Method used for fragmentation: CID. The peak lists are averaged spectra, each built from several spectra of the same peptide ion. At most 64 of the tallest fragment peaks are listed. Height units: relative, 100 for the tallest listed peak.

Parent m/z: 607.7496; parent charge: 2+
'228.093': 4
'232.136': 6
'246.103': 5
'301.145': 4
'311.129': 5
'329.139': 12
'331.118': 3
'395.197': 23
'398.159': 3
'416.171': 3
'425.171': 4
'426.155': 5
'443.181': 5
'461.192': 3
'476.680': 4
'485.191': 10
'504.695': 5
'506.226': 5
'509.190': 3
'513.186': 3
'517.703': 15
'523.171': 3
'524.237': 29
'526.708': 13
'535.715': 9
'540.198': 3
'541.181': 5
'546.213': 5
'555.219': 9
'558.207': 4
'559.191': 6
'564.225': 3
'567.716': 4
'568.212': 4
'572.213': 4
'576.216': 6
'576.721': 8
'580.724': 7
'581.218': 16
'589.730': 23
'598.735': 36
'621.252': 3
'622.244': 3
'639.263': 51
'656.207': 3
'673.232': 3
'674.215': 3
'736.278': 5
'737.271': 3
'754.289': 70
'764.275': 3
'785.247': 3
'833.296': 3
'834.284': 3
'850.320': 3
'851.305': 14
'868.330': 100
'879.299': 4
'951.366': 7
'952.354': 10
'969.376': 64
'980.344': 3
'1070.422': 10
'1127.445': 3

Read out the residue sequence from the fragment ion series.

The 2+ precursor ion, m/z 607.7496, has neutral mass 1213.485 Da.

y series (read from the C-terminus; start 19.018, water plus a proton):
y2 232.136: +213.118 = a gap that may be G + R, or N + V (this step gives no order)
y3 395.197: +163.061 = Y
y4 524.237: +129.040 = E
y5 639.263: +115.026 = D
y6 754.289: +115.026 = D
y7 868.330: +114.041 = N
y8 969.376: +101.046 = T
y9 1070.422: +101.046 = T
y10 1127.445: +57.023 = G
MH+ - last y ion: 87.05 = S

Reading from the N-terminal end, the b series starts at a proton (1.007):
b(n) 246.103: +245.096 = a gap that may be M + N (this step gives no order)
b(n) 461.192: +215.089 = a gap that may be N + T, or Q + S (this step gives no order)
b(n) 576.216: +115.024 = D

Partial sequence: SGTTNDDEY[gap 213.118].

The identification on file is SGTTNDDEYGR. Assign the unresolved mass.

213.118 = GR (calculated 213.123)
The whole peptide comes to 1213.485 Da, against 1213.485 measured.

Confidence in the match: 99%
Fragment assignments: 228.093 b3-H2O | 232.136 y2 | 246.103 b3 | 311.129 y5-H2O²⁺ | 329.139 b4-H2O | 331.118 internal-TND | 395.197 y3 | 426.155 y7-NH3²⁺ | 443.181 b5-H2O | 461.192 b5 | 476.680 y8-NH3²⁺ | 485.191 y8²⁺ | 506.226 y4-H2O | 524.237 y4 | 526.708 y9-H2O²⁺ | 535.715 y9²⁺ | 555.219 y10-H2O²⁺ | 558.207 b6-H2O | 559.191 b6-NH3 | 564.225 y10²⁺ | 576.216 b6 | 598.735 precursor-H2O²⁺ | 621.252 y5-H2O | 639.263 y5 | 673.232 b7-H2O | 674.215 b7-NH3 | 736.278 y6-H2O | 737.271 y6-H2O iso1 | 754.289 y6 | 850.320 y7-H2O | 851.305 y7-NH3 | 868.330 y7 | 951.366 y8-H2O | 952.354 y8-NH3 | 969.376 y8 | 1070.422 y9 | 1127.445 y10